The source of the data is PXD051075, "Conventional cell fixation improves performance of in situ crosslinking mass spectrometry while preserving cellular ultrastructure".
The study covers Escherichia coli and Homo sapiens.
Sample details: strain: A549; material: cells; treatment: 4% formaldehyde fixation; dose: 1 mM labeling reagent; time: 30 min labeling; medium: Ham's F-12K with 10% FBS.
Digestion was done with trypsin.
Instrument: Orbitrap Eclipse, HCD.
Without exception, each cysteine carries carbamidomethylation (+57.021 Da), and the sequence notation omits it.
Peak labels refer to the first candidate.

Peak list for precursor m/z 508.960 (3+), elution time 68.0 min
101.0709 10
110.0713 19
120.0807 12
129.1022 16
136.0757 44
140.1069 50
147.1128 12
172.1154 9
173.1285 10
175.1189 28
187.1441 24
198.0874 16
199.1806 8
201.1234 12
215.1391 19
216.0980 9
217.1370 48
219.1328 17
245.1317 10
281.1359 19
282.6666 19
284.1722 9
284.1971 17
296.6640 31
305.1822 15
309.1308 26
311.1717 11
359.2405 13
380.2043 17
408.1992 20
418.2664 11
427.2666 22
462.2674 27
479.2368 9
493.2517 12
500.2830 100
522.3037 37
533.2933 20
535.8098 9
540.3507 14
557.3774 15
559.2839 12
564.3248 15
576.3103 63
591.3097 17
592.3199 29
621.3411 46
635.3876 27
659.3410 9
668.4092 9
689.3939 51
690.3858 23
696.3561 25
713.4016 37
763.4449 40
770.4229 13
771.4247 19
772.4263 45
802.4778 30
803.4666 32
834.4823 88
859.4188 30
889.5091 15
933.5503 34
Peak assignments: 834.4823 [y7], 621.3411 [y12++], 136.0757 [imm(Y)], 763.4449 [y6], 522.3037 [y4], 713.4016 [y13++], 933.5503 [y8], 296.6640 [b6++], 592.3199 [b6], 175.1189 [y1], 635.3876 [y5], 309.1308 [GGGH internal], 110.0713 [imm(H)], 284.1971 [b2], 564.3248 [y10++], 359.2405 [y3], 101.0709 [imm(Q)], 535.8098 [y9++]
Suggested sequence: VK(prop)GGGHVAQIYAIR (prob. 90%)
Modified residues: propionylation on K2
Calculated monoisotopic mass: 1523.8572 Da
Source protein: Small ribosomal subunit protein uS9 (RPS16, P62249)
Protein positions: 72-85
Precursor neutral mass: 1523.858 Da